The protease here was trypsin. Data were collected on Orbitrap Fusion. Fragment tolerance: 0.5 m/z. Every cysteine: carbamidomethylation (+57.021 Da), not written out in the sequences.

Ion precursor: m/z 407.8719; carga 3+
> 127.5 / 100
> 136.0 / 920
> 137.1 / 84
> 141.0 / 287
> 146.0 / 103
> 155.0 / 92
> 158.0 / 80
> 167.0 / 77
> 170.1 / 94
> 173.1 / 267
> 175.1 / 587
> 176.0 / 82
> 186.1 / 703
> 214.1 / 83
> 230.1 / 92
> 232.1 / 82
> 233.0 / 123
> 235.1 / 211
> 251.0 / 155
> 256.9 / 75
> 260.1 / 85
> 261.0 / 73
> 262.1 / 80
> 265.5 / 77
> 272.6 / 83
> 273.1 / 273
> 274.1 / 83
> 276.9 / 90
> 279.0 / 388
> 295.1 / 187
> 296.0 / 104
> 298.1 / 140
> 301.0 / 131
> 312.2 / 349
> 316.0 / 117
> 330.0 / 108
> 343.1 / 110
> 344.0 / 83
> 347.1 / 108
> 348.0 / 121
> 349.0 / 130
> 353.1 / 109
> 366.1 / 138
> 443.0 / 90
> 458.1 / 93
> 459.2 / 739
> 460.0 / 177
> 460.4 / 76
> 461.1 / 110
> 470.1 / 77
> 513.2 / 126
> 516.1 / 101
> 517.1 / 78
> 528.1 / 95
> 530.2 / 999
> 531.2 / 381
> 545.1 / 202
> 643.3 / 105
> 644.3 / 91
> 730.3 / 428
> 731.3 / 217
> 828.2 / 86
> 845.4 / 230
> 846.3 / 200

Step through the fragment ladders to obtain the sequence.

The precursor at m/z 407.8719 with charge 3+ has a neutral mass of 1220.594 Da.

Reading from the C-terminal end, the y series starts at water plus a proton (19.018):
y1 175.1: +156.1 = R
y2 312.2: +137.1 = H
y3 459.2: +147.0 = F
y4 530.2: +71.0 = A
y5 643.3: +113.1 = L/I
y6 730.3: +87.0 = S
y7 845.4: +115.1 = D
Between the last y ion and the whole peptide (MH+): 376.2 = an open gap

Reading, N- to C-terminus: (376.2 Da)DSLAFHR (unresolved stretches are given as masses). Mass does not tell L from I, so L stands for either.

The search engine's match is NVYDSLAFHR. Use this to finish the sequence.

NVY accounts for the 376.2 gap (calc. 376.175).
Its calculated mass is 1220.594 Da, and the precursor gives 1220.594.

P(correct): 0.99
Peaks accounted for:
* 530.2 = y4
* 136.0 = immonium Y
* 459.2 = y3
* 186.1 = a2
* 175.1 = y1
* 730.3 = y6
* 531.2 = y4 isotope
* 312.2 = y2
* 845.4 = y7
* 731.3 = y6 isotope
* 295.1 = y2-NH3
* 460.0 = y3 isotope
* 513.2 = y4-NH3
* 347.1 = b6 2+
* 643.3 = y5
* 230.1 = y3 2+
* 214.1 = b2
* 158.0 = y1-NH3
* 265.5 = y4 2+